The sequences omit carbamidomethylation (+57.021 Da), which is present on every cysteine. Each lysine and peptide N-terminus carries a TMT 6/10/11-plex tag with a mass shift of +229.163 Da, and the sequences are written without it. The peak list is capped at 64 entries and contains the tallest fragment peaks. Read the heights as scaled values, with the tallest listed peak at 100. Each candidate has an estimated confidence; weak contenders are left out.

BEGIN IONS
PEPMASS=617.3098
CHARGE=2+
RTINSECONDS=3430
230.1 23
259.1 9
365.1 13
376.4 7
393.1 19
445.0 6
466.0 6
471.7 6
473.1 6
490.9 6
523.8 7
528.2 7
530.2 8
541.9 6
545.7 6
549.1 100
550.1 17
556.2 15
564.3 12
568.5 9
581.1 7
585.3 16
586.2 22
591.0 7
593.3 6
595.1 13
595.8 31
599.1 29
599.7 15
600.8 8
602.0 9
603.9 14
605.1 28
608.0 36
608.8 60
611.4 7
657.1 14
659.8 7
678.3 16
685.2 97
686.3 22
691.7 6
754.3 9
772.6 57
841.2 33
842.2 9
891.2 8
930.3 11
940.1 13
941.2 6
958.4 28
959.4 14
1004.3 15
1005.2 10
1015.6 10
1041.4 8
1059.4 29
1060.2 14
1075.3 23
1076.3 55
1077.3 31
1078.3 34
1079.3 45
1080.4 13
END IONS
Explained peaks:
549.1	y4
685.2	b3
608.0	p-H2O^2+
841.2	y6
1059.4	b6
958.4	b5
686.3	b3 M+1
393.1	b1
550.1	y4 M+1
678.3	y5
556.2	b2
959.4	b5 M+1
657.1	a3
365.1	a1
754.3	b4-H2O
842.2	y6 M+1
259.1	y2-NH3
1041.4	b6-H2O
528.2	a2
445.0	y3-NH3
Proposed sequence: YYESWTR 99%
Mods: only the fixed ones; Chemical formula: C55[13C]4H81N12[15N]O16; Monoisotopic mass: 1232.6029 Da; Precursor mass error: +1.8 ppm; Share of listed intensity explained: 41%; Bonds covered: 5 of 6; Observed mass: 1232.605 Da; Order not fixed by the main ion series: S4-W5

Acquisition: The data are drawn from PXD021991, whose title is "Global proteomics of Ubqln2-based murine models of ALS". The study's record names Homo sapiens and Mus musculus. Recorded for this sample: material: hippocampus; tmt channels: Ubqln2 knockout and wild type littermates mixed; method: TMT10-plex SPS-MS3, Orbitrap Fusion; fraction: 6. Digestion of the proteins employed trypsin. Which fragmentation method? CID. Fragments were measured at unit resolution, so match them within 0.5 m/z.